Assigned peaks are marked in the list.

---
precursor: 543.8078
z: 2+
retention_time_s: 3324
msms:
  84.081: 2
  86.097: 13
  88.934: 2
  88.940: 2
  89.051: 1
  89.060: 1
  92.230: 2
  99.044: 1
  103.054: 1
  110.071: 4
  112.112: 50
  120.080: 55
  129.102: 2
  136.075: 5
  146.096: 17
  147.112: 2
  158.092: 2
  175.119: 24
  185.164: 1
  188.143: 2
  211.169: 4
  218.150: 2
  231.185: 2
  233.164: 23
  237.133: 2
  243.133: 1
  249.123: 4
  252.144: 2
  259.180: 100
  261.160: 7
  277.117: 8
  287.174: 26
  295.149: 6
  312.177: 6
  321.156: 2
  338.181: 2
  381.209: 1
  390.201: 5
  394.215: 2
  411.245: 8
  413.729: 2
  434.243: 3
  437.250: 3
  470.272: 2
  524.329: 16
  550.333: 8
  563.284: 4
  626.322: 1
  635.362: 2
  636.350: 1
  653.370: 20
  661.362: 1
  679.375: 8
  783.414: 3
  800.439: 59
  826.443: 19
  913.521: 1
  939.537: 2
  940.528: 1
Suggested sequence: unassigned
Precursor neutral mass: 1085.601 Da

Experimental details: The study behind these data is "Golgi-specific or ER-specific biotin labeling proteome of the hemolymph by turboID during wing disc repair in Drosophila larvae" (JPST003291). The sample comes from Drosophila melanogaster. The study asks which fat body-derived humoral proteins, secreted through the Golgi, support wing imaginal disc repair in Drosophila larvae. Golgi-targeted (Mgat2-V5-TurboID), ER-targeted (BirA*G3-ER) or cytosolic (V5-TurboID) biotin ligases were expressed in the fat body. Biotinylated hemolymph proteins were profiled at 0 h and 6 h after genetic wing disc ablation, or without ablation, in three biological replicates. The sample: material: larval hemolymph; genotype: fat body Mgat2-V5-TurboID (Golgi-targeted); treatment: wing disc ablation. The sample was digested using trypsin. The instrument was Q Exactive, and the fragmentation method was HCD.